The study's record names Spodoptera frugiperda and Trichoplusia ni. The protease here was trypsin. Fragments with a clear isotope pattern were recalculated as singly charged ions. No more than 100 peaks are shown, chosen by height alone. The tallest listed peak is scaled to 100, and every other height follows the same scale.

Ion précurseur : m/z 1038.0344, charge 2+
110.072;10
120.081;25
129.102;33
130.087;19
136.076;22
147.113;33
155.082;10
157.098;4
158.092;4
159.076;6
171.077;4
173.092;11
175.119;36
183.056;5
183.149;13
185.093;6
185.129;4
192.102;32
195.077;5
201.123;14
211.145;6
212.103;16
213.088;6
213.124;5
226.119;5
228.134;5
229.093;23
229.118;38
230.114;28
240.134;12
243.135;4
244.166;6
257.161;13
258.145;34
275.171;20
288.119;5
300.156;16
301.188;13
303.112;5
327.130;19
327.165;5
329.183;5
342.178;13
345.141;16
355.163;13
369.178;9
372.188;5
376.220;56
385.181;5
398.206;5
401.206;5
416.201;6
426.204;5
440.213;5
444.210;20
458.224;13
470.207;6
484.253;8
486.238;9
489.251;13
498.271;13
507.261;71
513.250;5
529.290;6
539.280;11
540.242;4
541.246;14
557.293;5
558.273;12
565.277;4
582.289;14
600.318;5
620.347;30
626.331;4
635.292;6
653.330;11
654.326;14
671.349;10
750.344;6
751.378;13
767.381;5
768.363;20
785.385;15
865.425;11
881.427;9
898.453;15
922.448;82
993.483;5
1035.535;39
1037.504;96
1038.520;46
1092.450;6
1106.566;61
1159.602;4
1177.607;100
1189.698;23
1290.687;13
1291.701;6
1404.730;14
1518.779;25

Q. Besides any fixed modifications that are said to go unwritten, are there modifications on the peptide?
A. No, nothing to report.

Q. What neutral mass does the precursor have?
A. 2074.054 Da, which is the difference m/z − 1.00728 multiplied by 2.

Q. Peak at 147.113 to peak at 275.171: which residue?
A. Gap 128.058: glutamine (Q), residue mass 128.059.

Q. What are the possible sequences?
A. LDATGVNNIAALGNMIMTQK, 99%

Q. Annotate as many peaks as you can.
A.
- y1, 147.113
- y2, 275.171
- y3, 376.220
- y4, 507.261
- y5, 620.347
- y6, 751.378
- y7, 865.425
- y8, 922.448
- y9, 1035.535
- y10, 1106.566
- y11, 1177.607
- y12, 1290.687
- y13, 1404.730
- y14, 1518.779
- b2, 229.118
- b3, 300.156
- b4, 401.206
- b5, 458.224
- b6, 557.293
- b8, 785.385
- b9, 898.453
- y1-18, 129.102
- y1-17, 130.087
- y2-18, 257.161
- y2-17, 258.145
- y4-18, 489.251
- y11-18, 1159.602
- b5-18, 440.213
- b6-18, 539.280
- b7-18, 653.330
- b8-17, 768.363
- b9-17, 881.427
- a2, 201.123
- internal-AT-18, 155.082
- internal-GV, 157.098
- internal-TG, 159.076
- internal-AT, 173.092
- internal-IA, 185.129
- internal-TQ-18, 212.103
- internal-NI, 228.134
- internal-NN, 229.093
- internal-TQ, 230.114
- internal-DAT, 288.119
- internal-GNM, 303.112
- internal-ATGV, 329.183
- internal-NNI, 342.178
- internal-DATG, 345.141
- internal-TGVN, 372.188
- internal-GVNN, 385.181
- y12 13C, 1291.701